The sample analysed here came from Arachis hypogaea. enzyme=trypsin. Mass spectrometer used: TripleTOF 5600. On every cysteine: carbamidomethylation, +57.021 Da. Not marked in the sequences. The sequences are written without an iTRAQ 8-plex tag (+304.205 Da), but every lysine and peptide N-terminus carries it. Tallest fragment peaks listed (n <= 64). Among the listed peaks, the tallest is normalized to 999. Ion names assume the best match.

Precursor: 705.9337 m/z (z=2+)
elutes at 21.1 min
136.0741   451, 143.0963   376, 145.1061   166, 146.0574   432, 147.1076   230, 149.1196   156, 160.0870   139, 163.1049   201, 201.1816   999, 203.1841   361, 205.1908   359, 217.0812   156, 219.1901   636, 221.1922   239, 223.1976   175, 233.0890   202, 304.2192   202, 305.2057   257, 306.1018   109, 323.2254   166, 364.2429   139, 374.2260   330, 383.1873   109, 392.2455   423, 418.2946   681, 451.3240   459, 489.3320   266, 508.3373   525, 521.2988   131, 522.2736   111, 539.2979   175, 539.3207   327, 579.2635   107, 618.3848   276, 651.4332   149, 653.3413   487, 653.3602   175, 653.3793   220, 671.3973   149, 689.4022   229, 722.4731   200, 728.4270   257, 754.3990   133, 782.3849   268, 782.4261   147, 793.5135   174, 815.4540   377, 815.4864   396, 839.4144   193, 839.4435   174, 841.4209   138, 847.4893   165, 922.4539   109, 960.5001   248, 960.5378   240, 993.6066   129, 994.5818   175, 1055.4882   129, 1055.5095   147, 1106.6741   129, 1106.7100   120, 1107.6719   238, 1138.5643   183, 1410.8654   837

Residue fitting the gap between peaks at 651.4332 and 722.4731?
They sit 71.0399 apart, and that matches alanine (A) (residue mass 71.0371).

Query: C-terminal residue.
Lysine (K)

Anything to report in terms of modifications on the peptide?
No.

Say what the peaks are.
451.3240 → y1 +K
651.4332 → y3 +SL
722.4731 → y4 +A
793.5135 → y5 +A
993.6066 → y7 +AE
418.2946 → b1 +L
489.3320 → b2 +A
618.3848 → b3 +E
689.4022 → b4 +A
847.4893 → b6 +AS
671.3973 → b4-H2O

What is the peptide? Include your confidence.
1. LAEAASLK	very strong